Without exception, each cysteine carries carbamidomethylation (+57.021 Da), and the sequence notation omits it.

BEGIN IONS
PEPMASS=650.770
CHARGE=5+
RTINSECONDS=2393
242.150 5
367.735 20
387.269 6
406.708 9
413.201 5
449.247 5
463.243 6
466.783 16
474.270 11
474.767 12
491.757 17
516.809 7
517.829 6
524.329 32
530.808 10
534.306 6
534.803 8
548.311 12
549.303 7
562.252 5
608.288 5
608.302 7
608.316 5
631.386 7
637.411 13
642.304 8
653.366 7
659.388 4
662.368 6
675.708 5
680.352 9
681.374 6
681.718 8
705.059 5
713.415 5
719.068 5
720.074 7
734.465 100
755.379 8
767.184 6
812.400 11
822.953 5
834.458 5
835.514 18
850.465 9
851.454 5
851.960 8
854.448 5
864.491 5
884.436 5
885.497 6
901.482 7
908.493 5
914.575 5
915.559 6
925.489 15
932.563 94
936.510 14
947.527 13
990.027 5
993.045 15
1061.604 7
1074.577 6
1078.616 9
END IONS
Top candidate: AVAVFDKHNIPVALLHTTNLYPTPIHLVR
Confidence in the match: fairly confident
Theoretical neutral mass: 3248.8186 Da; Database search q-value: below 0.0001; Neutral mass: 3248.814 Da; Order not fixed by the main ion series: A1-A3, V4-N9, I10-N19, L27-R29
Peak identities:
b3 242.15
y6^2 367.74
y3 387.27
TPIH internal 449.25
y8^2 466.78
b9^2 491.76
y4 524.33
y9^2 548.31
PVALLH internal 631.39
y5 637.41
y11-17^2 653.37
PTPIHL internal 659.39
b19^3 681.37
b20^3 719.07
y6 734.47
y14-17^2 822.95
y7 835.51
y8 932.56

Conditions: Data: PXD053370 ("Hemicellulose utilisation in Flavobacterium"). Organism of origin: Flavobacterium sp. F52. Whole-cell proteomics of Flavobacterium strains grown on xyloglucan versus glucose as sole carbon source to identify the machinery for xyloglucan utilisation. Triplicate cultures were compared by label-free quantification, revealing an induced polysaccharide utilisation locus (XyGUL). Experimental condition: strain: DSM2064 (UW101); material: whole cells; medium: minimal A medium with xyloglucan. Digestion enzyme: trypsin. The mass spectrometer was Orbitrap Fusion.